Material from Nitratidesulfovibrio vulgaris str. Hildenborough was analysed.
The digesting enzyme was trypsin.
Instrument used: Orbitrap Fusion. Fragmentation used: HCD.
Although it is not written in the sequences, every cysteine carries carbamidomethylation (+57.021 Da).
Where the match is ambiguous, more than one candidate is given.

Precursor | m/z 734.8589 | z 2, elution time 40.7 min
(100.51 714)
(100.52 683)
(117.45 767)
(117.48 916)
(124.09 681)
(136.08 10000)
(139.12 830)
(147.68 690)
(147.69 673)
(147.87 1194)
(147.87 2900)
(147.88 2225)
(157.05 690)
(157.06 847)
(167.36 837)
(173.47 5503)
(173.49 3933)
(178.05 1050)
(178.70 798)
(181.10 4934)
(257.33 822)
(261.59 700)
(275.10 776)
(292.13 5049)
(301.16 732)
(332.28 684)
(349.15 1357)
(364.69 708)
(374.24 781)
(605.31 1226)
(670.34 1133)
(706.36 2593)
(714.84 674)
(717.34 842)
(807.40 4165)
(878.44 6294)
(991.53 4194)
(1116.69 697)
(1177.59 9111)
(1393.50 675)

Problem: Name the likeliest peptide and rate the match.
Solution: YQGELATTCANLK (secure, 99%)

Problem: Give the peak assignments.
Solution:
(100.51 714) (?)
(100.52 683) (?)
(117.45 767) (?)
(117.48 916) (?)
(124.09 681) (?)
(136.08 10000) (immonium Y)
(139.12 830) (?)
(147.68 690) (?)
(147.69 673) (?)
(147.87 1194) (?)
(147.87 2900) (?)
(147.88 2225) (?)
(157.05 690) (?)
(157.06 847) (?)
(167.36 837) (?)
(173.47 5503) (?)
(173.49 3933) (?)
(178.05 1050) (?)
(178.70 798) (?)
(181.10 4934) (?)
(257.33 822) (?)
(261.59 700) (?)
(275.10 776) (b2-NH3+)
(292.13 5049) (b2+)
(301.16 732) (?)
(332.28 684) (?)
(349.15 1357) (b3+)
(364.69 708) (?)
(374.24 781) (y3+)
(605.31 1226) (y5+)
(670.34 1133) (?)
(706.36 2593) (y6+)
(714.84 674) (?)
(717.34 842) (?)
(807.40 4165) (y7+)
(878.44 6294) (y8+)
(991.53 4194) (y9+)
(1116.69 697) (?)
(1177.59 9111) (y11+)
(1393.50 675) (?)

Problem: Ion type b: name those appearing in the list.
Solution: b2 and b3.

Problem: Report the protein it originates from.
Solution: Glutamine synthetase, type III (glnN, Q72CM5), residues 629 to 641.

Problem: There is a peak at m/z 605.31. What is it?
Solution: The m/z 605.31 peak is y5+, meaning the last 5 residues (CANLK), charge 1+.